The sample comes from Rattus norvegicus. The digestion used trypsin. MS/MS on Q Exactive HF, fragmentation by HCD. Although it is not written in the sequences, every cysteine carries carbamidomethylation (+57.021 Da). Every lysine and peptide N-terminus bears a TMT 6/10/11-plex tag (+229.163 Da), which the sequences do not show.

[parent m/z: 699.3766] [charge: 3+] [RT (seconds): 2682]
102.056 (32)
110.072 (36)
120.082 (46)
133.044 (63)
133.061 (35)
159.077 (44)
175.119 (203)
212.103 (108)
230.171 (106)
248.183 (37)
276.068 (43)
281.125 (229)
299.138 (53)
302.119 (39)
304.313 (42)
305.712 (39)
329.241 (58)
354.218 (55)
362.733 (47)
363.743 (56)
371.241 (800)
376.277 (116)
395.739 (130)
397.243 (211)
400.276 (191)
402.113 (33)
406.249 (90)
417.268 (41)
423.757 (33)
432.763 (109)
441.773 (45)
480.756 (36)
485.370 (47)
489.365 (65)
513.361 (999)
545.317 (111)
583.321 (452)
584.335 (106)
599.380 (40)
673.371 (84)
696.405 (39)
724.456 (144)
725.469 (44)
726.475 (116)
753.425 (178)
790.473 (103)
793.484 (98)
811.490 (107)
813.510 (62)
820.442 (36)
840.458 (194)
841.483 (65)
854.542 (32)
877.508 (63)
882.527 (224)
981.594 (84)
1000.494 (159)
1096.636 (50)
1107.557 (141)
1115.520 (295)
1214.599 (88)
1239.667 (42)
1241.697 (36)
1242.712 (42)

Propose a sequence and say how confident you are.
VAIPNSAVDCSGLPDPVR
Estimated confidence: 99%

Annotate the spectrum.
y1 (175.119), y3 (371.241), y5 (583.321), y6 (696.405), y7 (753.425), y8 (840.458), y9 (1000.494), y10 (1115.520), b1 (329.241), b2 (400.276), b3 (513.361), b5 (724.456), b6 (811.490), b7 (882.527), b8 (981.594), y3-NH3 (354.218), b6-H2O (793.484), a3 (485.370), internal SA (159.077), internal PN (212.103), internal DC (276.068), internal PNS-H2O (281.125), internal PNS (299.138), imm C(cam) (133.044), cleaved tag (230.171)

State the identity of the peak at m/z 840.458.
The identity of the m/z 840.458 peak is y8: the last 8 residues (SGLPDPVR), charge 1+.

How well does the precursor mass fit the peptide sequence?
m/z (calc) = 699.3718; error = +6.9 ppm.

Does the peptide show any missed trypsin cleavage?
None present.